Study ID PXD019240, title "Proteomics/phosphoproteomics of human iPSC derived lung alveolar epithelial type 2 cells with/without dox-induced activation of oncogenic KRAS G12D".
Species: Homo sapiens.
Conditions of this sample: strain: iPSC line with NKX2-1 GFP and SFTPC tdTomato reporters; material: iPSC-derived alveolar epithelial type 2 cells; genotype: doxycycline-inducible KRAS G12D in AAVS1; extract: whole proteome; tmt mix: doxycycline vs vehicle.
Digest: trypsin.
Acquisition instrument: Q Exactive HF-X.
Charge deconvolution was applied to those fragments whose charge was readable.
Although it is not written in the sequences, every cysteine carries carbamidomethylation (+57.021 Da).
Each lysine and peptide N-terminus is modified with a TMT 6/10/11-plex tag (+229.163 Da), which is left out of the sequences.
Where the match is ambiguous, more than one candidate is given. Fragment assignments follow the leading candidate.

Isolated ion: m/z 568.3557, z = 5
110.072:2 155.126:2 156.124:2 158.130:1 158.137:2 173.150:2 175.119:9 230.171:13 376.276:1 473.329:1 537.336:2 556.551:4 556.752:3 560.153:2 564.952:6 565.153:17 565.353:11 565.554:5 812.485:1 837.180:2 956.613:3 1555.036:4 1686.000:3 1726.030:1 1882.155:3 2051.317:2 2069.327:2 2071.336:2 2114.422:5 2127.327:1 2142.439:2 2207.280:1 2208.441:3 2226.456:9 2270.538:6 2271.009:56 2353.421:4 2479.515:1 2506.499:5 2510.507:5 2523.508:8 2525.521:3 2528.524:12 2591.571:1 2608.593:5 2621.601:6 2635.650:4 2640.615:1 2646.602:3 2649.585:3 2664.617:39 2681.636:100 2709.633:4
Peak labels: 175.119 y1; 956.613 y6; 2127.327 y12; 2353.421 y14; 837.180 y15+++; 1882.155 b10; 2646.602 b15-NH3; 564.952 parent-NH3^5; 230.171 intact tag; 565.153 parent-NH3^5 M+1; 565.353 parent-NH3^5 M+2; 565.554 parent-NH3^5 M+3
Peptide call: VRPEEKQQAKPVKVER [0.90]
Modified residues: only the fixed ones | Error: -0.0 ppm | Intensity explained: 19% | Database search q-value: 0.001 | Organism: Homo sapiens | Measured neutral mass: 2836.742 Da | Order not fixed by the main ion series: P3-E4, E5-K10, P11-E15